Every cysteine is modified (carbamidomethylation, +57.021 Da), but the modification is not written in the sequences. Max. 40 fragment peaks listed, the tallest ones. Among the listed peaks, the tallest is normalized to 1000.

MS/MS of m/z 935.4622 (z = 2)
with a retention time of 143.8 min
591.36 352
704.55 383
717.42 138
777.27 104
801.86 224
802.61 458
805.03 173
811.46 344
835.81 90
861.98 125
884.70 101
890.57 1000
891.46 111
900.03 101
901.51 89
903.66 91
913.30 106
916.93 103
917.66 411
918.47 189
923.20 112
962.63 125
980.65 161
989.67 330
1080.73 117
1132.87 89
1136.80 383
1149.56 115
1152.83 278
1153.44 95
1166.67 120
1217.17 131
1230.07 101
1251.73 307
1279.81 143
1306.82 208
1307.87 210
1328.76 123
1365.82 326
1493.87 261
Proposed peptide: FTQQNDFVWIMEAIK (confident, 99%)
Formula: C87H128N20O24S; Share of listed intensity explained: 56%; Cleavages seen: 10 of 14; Protein: Uncharacterized methyltransferase YrrT (yrrT, O32029); Position in protein: 198-212; Stretches of unproven order: M11-K15
Marked peaks:
591.36 352 "y5"
704.55 383 "y6"
717.42 138 "b6-NH3"
777.27 104 "n/a"
801.86 224 "n/a"
802.61 458 "n/a"
805.03 173 "n/a"
811.46 344 "y13^2+"
835.81 90 "n/a"
861.98 125 "y14^2+"
884.70 101 "n/a"
890.57 1000 "y7"
891.46 111 "y7 iso1"
900.03 101 "n/a"
901.51 89 "n/a"
903.66 91 "n/a"
913.30 106 "n/a"
916.93 103 "n/a"
917.66 411 "n/a"
918.47 189 "n/a"
923.20 112 "n/a"
962.63 125 "b8-H2O"
980.65 161 "b8"
989.67 330 "y8"
1080.73 117 "n/a"
1132.87 89 "n/a"
1136.80 383 "y9"
1149.56 115 "b9-NH3"
1152.83 278 "n/a"
1153.44 95 "n/a"
1166.67 120 "b9"
1217.17 131 "n/a"
1230.07 101 "n/a"
1251.73 307 "y10"
1279.81 143 "b10"
1306.82 208 "n/a"
1307.87 210 "n/a"
1328.76 123 "n/a"
1365.82 326 "y11"
1493.87 261 "y12"

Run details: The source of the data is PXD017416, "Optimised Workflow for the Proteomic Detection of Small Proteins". The sample was obtained from Bacillus subtilis subsp. subtilis str. 168. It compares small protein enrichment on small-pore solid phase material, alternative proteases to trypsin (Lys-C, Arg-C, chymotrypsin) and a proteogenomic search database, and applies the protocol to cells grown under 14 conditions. Sample details: strain: 168 trp+; material: cells; extract: trypsin digest; method: LTQ Orbitrap Elite, CID. enzyme=trypsin. Fragmentation technique: CID. The fragment scans are low resolution (about ±0.5 m/z).